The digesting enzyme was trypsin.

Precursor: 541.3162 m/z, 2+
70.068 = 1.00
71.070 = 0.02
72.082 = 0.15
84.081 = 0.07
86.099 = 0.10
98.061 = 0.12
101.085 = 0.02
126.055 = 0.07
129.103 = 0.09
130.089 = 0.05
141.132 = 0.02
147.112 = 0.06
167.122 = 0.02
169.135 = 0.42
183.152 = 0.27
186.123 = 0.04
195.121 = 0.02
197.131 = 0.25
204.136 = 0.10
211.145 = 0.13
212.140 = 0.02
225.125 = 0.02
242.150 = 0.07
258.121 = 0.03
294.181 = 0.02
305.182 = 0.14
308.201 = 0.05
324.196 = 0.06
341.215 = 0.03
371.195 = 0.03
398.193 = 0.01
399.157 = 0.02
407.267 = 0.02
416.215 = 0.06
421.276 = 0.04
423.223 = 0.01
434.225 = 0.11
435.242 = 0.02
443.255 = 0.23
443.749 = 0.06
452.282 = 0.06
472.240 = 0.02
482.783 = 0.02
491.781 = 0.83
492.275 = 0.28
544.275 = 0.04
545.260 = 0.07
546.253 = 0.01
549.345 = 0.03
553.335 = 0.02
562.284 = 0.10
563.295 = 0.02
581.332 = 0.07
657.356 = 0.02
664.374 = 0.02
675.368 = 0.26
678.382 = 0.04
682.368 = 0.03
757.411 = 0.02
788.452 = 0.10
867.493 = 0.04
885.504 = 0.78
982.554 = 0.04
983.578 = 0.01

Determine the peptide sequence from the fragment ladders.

The neutral mass calculated from the precursor m/z 541.3162 and charge 2+ is 1080.618 Da.

y series, C-terminal residue first, counted from water plus a proton (19.018):
y1 147.112: +128.094 = K
y2 204.136: +57.024 = G
y3 305.182: +101.046 = T
y4 434.225: +129.043 = E
y5 562.284: +128.059 = Q
y6 675.368: +113.084 = L/I
y7 788.452: +113.084 = L/I
y8 885.504: +97.052 = P
y9 982.554: +97.050 = P
Delta mass, final y ion to intact peptide (MH+): 99.07 = V

b series, read from the N-terminus, beginning at a proton (1.007):
b2 197.131: +196.124 = a gap that may be P + V (this step gives no order)
b3 294.181: +97.050 = P
b4 407.267: +113.086 = L/I

Result: VPPILQETGK, 1080.618 Da (calculated). These steps cannot tell L from I.

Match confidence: 99%
Marked peaks: [(72.082, "V immonium"), (84.081, "K-17 immonium"), (129.103, "y1-18"), (147.112, "y1"), (169.135, "a2"), (183.152, "internal PI-28"), (186.123, "y2-18"), (197.131, "b2"), (204.136, "y2"), (211.145, "internal PI"), (242.150, "internal LQ"), (294.181, "b3"), (305.182, "y3"), (308.201, "internal PPI"), (371.195, "internal LQE"), (407.267, "b4"), (416.215, "y4-18"), (421.276, "internal PPIL"), (434.225, "y4"), (443.255, "y8^2"), (452.282, "internal PILQ"), (472.240, "internal LQET"), (491.781, "y9^2"), (492.275, "y9^2 iso1"), (544.275, "y5-18"), (545.260, "y5-17"), (549.345, "internal PPILQ"), (562.284, "y5"), (563.295, "y5 iso1"), (581.332, "internal PILQE"), (657.356, "y6-18"), (675.368, "y6"), (678.382, "internal PPILQE"), (682.368, "internal PILQET"), (788.452, "y7"), (867.493, "y8-18"), (885.504, "y8"), (982.554, "y9")]